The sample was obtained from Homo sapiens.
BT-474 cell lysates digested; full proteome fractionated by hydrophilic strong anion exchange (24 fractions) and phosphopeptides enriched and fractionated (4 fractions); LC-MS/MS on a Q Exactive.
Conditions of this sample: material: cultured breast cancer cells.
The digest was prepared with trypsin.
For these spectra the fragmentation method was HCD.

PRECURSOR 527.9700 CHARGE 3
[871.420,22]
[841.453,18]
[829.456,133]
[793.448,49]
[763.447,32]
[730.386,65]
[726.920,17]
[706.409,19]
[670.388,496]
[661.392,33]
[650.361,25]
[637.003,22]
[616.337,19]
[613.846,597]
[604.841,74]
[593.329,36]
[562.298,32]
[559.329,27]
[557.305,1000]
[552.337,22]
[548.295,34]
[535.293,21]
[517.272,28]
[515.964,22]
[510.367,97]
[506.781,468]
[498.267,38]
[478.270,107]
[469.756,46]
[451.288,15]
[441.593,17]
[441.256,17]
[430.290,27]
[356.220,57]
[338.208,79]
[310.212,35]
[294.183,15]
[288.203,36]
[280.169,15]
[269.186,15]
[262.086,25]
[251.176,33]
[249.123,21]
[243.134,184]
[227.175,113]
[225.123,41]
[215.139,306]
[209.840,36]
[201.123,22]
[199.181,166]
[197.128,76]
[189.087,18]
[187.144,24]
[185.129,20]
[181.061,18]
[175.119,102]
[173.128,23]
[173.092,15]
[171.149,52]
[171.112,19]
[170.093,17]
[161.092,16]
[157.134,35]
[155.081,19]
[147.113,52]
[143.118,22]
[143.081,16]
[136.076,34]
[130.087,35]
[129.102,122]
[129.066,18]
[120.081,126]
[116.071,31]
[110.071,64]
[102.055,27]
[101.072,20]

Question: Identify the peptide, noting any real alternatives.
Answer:
  ELLLTGPGLEERVR | 99%

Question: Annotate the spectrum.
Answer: 102.055 is a_1; 143.118 is internal GL-CO; 155.081 is internal GP; 171.112 is internal GL; 175.119 is y_1; 199.181 is internal LL-CO; 215.139 is a_2; 225.123 is b_2-H2O; 227.175 is internal LL; 243.134 is b_2; 280.169 is y_4++; 338.208 is b_3-H2O; 356.220 is b_3; 430.290 is y_3; 451.288 is b_4-H2O; 469.756 is y_8-NH3++; 478.270 is y_8++; 498.267 is y_9-NH3++; 506.781 is y_9++; 548.295 is y_10-H2O++; 552.337 is b_5-H2O; 557.305 is y_10++; 559.329 is y_4; 604.841 is y_11-H2O++; 613.846 is y_11++; 670.388 is y_12++; 706.409 is b_7-H2O; 841.453 is y_7-NH3

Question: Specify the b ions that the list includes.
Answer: b2 and b3.